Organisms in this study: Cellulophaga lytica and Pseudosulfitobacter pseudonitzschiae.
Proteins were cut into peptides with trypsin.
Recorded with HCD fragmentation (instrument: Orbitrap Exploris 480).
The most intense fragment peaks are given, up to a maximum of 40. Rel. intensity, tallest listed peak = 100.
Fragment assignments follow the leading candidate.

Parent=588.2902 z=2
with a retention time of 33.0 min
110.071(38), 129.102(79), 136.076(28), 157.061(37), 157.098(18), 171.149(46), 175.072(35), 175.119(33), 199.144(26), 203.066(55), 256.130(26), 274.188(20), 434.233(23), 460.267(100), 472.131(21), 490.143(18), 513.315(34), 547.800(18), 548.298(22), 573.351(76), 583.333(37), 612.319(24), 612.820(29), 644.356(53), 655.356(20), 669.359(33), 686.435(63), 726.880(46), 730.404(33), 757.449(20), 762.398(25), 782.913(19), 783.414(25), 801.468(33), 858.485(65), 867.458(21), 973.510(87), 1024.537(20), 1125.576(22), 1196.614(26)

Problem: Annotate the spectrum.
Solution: y1 +R at 175.119, y2 +V at 274.188, y3 +W at 460.267, y4 +I at 573.351, y5 +L at 686.435, y6 +D at 801.468, y7 +G at 858.485, y8 +D at 973.510, b2 +SD at 203.066, b5 +DGD at 490.143, b5-H2O at 472.131, a2 at 175.072

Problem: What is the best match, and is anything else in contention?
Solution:
* SDDGDLIWVR, 0.99

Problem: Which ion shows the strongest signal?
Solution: m/z 460.267 is assigned as y3, that is, the last 3 residues (WVR), charge 1+.

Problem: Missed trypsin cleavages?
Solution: Count: 0.